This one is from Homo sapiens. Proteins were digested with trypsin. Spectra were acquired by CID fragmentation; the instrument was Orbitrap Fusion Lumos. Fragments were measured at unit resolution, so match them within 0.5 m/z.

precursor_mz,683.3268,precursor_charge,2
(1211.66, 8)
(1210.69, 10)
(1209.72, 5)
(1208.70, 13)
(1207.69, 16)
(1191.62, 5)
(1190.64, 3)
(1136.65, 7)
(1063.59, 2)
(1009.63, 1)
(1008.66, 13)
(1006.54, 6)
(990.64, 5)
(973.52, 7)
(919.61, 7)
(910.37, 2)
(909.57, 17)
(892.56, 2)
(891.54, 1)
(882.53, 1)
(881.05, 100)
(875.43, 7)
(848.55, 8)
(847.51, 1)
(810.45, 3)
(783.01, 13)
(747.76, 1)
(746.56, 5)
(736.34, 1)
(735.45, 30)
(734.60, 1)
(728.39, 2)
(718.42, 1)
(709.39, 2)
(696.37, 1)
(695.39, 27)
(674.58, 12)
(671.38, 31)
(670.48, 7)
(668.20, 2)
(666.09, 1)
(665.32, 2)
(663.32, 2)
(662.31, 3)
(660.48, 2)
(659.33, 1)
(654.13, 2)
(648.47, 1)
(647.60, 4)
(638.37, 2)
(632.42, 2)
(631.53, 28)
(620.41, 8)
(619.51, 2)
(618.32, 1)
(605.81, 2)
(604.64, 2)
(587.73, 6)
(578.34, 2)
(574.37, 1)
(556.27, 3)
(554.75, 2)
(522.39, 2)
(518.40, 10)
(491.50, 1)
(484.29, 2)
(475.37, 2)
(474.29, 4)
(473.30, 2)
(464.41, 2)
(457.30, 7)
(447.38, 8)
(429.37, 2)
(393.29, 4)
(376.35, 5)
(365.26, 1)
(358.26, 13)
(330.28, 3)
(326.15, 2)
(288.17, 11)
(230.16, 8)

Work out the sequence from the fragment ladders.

Precursor at m/z 683.3268 and 2+, hence neutral mass 1364.639 Da.

Series: y; read from: C-terminus; start: water plus a proton (19.018):
y ion 695.39: +676.37 = a gap that this step does not resolve
y ion 810.45: +115.06 = D
y ion 973.52: +163.07 = Y
Mass difference, last y ion to MH+: 392.13 = Y with the terminal +229.16

b-ion ladder, read starting at the N-terminus, from a single proton (1.007):
b1 393.29: +392.28 = Y with the terminal +229.16
b2 556.27: +162.98 = Y
b3 671.38: +115.11 = D
b4 728.39: +57.01 = G
b5 875.43: +147.04 = F
b6 1006.54: +131.11 = M
b8 1191.62: +185.08 = a gap (could be A + N, or G + Q, in either order)
(MH+ - H2O) less the final b ion: 156.02 = R

From these steps alone: [+229.1629]-YYDGFM(185.08 Da)R.

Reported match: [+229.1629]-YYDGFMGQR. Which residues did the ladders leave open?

- GQ: calculated 185.080, observed 185.08
Whole peptide: calculated 1364.639 Da, measured 1364.639.

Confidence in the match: 99%
Annotation:
393.29: b1
474.29: y4-NH3
475.37: y4-NH3 isotope
556.27: b2
620.41: y5-H2O
671.38: b3
674.58: precursor-H2O^2
695.39: y6
696.37: y6 isotope
728.39: b4
810.45: y7
875.43: b5
973.52: y8
1006.54: b6
1191.62: b8